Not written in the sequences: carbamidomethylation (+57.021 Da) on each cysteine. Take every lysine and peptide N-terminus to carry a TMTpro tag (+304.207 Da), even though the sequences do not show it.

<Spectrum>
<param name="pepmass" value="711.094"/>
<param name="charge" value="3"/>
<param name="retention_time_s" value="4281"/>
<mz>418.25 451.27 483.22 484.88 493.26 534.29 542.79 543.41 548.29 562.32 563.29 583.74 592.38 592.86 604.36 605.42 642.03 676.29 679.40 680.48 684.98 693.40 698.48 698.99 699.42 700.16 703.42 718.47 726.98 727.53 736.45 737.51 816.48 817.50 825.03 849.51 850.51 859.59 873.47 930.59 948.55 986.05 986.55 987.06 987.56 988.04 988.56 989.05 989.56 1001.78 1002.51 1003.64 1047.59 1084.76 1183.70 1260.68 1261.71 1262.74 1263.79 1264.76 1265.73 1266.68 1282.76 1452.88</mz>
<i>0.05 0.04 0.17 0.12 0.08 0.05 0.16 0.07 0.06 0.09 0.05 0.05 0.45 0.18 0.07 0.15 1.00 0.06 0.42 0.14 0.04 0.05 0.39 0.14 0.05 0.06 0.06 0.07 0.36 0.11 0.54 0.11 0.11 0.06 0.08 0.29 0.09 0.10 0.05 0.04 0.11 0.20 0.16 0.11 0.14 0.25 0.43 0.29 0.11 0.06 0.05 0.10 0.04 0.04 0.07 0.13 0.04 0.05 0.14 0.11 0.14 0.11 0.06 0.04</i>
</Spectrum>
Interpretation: ERPQVAVVVLGPVPNPR (prob. 99%)
Protein: Putative two-component system response regulator (KY5_3344c, A0A291Q9R0)
Protein positions: 73-89
Protein's organism: Streptomyces formicae
Measured neutral mass: 2130.260 Da
Fragment ions:
- 483.22: y4
- 679.40: y6
- 736.45: y7
- 849.51: y8
- 948.55: y9
- 1047.59: y10
- 493.26: b6^2
- 1084.76: b7
- 542.79: b7^2
- 1183.70: b8
- 592.38: b8^2
- 1282.76: b9
- 642.03: b9^2
- 698.48: b10^2
- 1452.88: b11
- 726.98: b11^2
- 825.03: b13^2
- 873.47: b14^2
- 930.59: b15^2
- 1265.73: b9-NH3
- 562.32: a2
- 816.48: b13-NH3^2 or b13-H2O^2
- 680.48: y6 13C
- 737.51: y7 13C
- 850.51: y8 13C
- 1266.68: b9-NH3 13C

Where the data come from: The sample was obtained from Streptomyces formicae. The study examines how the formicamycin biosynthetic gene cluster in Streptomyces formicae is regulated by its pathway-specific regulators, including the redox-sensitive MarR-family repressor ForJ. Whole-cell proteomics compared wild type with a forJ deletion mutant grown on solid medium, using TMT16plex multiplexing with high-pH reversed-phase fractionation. Sample details: material: whole-cell biomass; medium: SFM agar; time: 5 days growth. The digest was prepared with trypsin. Peptides were fragmented with CID and the spectra were recorded on Orbitrap Eclipse. The fragment scans are low resolution (about ±0.5 m/z).